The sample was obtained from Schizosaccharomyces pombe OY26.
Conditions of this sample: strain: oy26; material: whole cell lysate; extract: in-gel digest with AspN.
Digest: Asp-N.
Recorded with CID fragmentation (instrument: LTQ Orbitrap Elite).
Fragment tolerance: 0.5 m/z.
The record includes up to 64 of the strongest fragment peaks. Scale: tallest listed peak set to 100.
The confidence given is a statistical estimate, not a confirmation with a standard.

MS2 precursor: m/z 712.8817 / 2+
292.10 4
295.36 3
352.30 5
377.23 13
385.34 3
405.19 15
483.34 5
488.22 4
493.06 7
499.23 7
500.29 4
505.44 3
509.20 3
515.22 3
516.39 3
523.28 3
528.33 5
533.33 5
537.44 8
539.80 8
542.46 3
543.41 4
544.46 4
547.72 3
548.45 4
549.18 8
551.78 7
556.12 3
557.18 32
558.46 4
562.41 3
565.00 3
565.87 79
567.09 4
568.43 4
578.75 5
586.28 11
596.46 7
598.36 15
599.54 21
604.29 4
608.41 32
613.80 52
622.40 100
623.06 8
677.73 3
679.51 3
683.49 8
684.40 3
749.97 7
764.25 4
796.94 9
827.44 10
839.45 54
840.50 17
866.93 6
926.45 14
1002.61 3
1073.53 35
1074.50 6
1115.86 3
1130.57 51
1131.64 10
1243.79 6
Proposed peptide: DIRNVLQSFGIY (98%)
Elemental formula: C65H101N17O19; Calculated monoisotopic mass: 1423.7460 Da; Precursor mass error: +2.0 ppm; Explained intensity: 53%; Bond coverage: 6 of 11; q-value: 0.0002; Protein: Zinc homeostasis factor 1 (zhf1, O13918); Location: 355-366; Organism: Schizosaccharomyces pombe; Observed mass: 1423.749 Da; Residues whose order the peaks leave open: D1-R3, N4-V5, L6-Q7, S8-F9
Fragment matches:
- 352.30: y3
- 385.34: b3
- 565.87: b10²⁺
- 586.28: y5
- 598.36: b5
- 622.40: b11²⁺
- 827.44: y7
- 839.45: b7
- 840.50: b7+i
- 926.45: y8 or b8
- 1073.53: b9
- 1074.50: b9+i
- 1130.57: b10
- 1131.64: b10+i
- 1243.79: b11